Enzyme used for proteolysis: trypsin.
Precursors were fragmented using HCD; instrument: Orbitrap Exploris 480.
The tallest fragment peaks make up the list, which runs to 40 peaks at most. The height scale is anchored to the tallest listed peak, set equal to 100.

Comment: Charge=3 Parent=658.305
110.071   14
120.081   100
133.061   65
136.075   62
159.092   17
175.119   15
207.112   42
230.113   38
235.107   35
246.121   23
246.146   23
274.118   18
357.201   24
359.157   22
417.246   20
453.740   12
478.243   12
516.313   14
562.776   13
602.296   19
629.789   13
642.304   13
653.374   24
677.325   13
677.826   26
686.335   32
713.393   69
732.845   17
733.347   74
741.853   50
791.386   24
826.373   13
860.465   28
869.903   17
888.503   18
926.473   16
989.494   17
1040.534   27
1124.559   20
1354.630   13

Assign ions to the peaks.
{"y1 +R": 175.119, "y3 +IE": 417.246, "y4 +V": 516.313, "y5 +H": 653.374, "y8 +NC[+57.0215]I": 1040.534, "y9++ +Y": 602.296, "y11++ +FD": 733.347, "y13++ +SW": 869.903, "b2 +YA": 235.107, "a2": 207.112, "int SW": 274.118, "imm(H)": 110.071, "imm(F)": 120.081, "imm(Y)": 136.075, "imm(W)": 159.092}

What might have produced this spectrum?
YASWFDYNC[+57.0215]IHVIER
Confidence in the match: near certain, 99%

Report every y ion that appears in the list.
y1, y3, y4, y5, y8, y9, y11 and y13.

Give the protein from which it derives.
SWI/SNF complex subunit SMARCC1 (SMARCC1, Q92922), residues 454 to 468.

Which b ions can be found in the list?
b2.

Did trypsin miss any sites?
There are none.